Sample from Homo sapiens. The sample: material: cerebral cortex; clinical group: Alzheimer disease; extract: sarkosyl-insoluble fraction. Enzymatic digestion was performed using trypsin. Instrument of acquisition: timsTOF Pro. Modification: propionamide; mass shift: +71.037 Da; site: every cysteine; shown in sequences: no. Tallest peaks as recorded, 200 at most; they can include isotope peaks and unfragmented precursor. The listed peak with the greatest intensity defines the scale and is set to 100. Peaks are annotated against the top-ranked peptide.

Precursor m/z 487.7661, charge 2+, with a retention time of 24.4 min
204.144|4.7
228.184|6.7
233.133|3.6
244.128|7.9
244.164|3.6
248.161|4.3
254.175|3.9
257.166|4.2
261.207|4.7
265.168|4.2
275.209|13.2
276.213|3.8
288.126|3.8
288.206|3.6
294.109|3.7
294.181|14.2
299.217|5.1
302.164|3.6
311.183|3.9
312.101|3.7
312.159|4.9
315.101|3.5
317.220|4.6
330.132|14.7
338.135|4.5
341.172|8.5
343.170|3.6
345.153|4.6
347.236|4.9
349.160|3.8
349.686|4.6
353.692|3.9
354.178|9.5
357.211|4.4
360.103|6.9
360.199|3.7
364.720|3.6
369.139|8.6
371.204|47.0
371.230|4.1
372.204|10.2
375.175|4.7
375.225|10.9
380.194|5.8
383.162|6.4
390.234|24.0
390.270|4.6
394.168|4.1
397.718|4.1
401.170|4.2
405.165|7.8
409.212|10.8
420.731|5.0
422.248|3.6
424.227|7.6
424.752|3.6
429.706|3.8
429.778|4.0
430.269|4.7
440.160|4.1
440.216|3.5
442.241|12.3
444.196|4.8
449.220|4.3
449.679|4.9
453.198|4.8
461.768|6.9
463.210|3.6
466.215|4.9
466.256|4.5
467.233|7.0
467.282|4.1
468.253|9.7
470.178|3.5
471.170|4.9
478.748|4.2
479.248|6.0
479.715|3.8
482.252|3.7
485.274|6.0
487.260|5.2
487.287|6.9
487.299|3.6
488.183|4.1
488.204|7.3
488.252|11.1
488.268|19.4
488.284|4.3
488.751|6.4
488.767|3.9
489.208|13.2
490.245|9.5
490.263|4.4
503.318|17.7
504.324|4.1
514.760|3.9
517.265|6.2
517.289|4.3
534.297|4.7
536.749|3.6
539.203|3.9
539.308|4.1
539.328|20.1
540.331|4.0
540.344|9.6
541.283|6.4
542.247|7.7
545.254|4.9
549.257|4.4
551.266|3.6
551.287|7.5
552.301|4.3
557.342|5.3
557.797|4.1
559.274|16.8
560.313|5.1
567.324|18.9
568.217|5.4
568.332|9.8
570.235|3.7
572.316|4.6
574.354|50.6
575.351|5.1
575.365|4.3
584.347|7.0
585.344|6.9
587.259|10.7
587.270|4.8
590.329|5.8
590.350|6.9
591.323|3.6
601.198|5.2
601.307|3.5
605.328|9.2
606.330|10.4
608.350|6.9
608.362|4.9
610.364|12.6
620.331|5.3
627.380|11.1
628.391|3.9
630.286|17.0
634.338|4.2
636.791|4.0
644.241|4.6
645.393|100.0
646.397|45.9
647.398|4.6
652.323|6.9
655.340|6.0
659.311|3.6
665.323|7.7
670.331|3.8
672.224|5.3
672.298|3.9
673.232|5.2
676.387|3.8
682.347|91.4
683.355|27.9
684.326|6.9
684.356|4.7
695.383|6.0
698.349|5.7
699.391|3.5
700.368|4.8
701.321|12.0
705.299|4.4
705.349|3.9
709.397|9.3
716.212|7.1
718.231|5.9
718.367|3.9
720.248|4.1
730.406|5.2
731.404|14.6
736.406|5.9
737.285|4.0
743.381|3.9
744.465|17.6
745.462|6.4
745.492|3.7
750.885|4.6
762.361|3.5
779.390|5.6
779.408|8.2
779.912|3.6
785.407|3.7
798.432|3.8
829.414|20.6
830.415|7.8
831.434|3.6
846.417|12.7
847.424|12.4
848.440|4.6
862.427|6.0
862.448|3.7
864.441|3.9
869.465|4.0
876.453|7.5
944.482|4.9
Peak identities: [(275.209, "y2"), (390.234, "y3"), (503.318, "y4"), (574.354, "y5"), (645.393, "y6"), (744.465, "y7"), (330.132, "b3"), (401.170, "b4"), (627.380, "y6-H2O"), (383.162, "b4-H2O"), (478.748, "precursor-H2O++"), (479.248, "precursor-NH3++"), (357.211, "int LDK"), (276.213, "y2 13C"), (504.324, "y4 13C"), (575.351, "y5 13C"), (646.397, "y6 13C"), (647.398, "y6 13C2"), (745.462, "y7 13C")]
Best hit: DDVAALDKK [firm, 99%]
PTMs: none
Chemical formula: C41H71N11O16
Error: +9.9 ppm
Intensity explained: 22%
Cleavages seen: 6 of 8
From protein: Glycogen phosphorylase, liver form (PYGL, P06737)
Location: 717-725
Observed mass: 973.518 Da
Order taken from the database: none